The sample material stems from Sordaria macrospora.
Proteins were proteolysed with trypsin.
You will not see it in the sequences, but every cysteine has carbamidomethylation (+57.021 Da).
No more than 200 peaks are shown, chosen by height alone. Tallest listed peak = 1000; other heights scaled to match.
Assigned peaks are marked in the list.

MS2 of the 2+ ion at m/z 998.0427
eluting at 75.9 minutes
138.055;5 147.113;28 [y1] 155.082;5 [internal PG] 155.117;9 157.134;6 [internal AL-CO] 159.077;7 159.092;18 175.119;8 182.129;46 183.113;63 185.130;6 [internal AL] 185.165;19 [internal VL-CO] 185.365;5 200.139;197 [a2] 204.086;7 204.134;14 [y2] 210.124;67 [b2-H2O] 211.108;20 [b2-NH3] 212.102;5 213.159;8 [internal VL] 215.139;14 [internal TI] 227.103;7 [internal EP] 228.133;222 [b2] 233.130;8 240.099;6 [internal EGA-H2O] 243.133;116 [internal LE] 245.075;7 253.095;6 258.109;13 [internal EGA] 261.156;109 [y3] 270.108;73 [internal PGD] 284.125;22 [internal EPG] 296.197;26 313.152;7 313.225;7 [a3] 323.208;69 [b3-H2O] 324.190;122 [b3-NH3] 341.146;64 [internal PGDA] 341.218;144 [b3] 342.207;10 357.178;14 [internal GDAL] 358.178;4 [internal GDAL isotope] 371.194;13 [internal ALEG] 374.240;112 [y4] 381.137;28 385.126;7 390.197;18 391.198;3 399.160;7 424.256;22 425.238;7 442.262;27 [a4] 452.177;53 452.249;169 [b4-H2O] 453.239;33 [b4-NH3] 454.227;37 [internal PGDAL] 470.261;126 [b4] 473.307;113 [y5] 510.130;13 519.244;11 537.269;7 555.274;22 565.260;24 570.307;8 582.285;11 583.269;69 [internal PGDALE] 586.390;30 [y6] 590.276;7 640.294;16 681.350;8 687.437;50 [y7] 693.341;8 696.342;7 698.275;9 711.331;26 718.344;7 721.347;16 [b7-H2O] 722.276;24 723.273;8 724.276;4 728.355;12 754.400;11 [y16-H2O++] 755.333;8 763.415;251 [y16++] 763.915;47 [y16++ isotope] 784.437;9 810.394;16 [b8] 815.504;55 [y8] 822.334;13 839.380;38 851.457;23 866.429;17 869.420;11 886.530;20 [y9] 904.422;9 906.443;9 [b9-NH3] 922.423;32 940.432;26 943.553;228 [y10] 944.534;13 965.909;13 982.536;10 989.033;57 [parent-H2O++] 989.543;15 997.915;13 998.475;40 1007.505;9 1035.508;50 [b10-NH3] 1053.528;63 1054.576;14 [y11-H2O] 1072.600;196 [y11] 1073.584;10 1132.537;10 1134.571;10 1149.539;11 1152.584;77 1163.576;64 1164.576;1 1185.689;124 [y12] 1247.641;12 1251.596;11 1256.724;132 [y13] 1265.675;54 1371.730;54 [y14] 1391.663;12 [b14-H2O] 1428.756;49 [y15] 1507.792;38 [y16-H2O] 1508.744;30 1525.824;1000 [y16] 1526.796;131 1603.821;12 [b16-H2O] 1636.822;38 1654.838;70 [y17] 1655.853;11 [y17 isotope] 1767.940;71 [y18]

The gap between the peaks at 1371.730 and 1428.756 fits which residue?
It works out to 57.026, which fits glycine (G) (residue mass 57.021).

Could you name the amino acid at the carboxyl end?
Lysine, symbol K.

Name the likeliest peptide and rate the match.
QVLEPGDALEGAQTIVLGGK
Chance of being right: 99%
Could also be: -

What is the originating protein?
Glucose-6-phosphate 1-epimerase (SMACR_04833, A0A8S8ZRA4), residues 325 to 344.

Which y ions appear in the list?
y1, y2, y3, y4, y5, y6, y7, y8, y9, y10, y11, y12, y13, y14, y15, y16, y17 and y18.

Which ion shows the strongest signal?
Ion y16 is the peak at m/z 1525.824: the last 16 residues (PGDALEGAQTIVLGGK), charge 1+.